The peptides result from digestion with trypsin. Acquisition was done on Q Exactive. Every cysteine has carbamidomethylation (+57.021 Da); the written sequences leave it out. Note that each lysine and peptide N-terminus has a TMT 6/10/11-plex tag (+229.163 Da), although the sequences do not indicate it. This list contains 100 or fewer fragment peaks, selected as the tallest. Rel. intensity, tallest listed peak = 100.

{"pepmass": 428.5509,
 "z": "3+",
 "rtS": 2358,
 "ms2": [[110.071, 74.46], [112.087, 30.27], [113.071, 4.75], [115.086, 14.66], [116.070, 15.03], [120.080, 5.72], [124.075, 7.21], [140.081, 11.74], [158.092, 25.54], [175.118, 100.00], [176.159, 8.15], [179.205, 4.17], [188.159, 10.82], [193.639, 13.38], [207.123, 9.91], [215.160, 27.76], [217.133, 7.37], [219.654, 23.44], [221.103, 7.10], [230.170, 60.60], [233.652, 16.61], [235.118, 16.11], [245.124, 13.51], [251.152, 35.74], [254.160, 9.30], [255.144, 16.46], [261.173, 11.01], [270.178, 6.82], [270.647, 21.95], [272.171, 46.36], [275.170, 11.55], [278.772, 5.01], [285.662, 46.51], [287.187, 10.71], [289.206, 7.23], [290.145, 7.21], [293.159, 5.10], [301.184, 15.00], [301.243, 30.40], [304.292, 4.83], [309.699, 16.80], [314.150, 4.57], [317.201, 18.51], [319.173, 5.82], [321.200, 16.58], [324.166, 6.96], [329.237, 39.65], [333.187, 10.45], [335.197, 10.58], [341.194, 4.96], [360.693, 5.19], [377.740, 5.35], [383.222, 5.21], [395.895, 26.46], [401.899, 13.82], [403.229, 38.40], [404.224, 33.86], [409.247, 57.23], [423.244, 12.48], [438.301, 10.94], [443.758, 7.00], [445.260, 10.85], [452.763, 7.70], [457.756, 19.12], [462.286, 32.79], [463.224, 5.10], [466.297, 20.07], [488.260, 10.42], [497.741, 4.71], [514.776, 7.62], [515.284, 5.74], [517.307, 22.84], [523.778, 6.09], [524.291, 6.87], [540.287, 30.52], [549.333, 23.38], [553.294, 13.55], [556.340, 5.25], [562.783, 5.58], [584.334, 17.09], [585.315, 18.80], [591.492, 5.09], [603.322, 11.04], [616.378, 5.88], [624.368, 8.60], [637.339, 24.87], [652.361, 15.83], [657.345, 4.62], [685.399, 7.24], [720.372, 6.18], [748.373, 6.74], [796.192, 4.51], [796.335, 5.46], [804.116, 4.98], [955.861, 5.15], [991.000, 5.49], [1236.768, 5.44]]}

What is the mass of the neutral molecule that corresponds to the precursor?
It is 1282.631 Da, since (m/z − 1.00728) × 3 gives that value.

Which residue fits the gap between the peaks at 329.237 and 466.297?
Gap: 137.060 | Match: histidine (H) | Residue mass: 137.059

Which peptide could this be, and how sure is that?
{"VHT[Phospho]PHLDR": "90%", "SQRPFS[Phospho]PR": "5%"}
The evidence is split between these peptides.

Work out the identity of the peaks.
- 175.118: y1
- 110.071: Imm-H
- 230.170: intact tag
- 329.237: b1
- 403.229: y3
- 540.287: y4
- 301.243: a1
- 112.087: Imm-R-NH3
- 395.895: prec-H3PO4+++
- 158.092: y1-NH3
- 637.339: y5
- 549.333: b3-H3PO4
- 270.647: y4++
- 466.297: b2
- 233.652: b2++
- 275.170: b3-H3PO4++
- 438.301: a2
- 290.145: y2
- 720.372: y6-H3PO4
- 319.173: y5++
- 360.693: y6-H3PO4++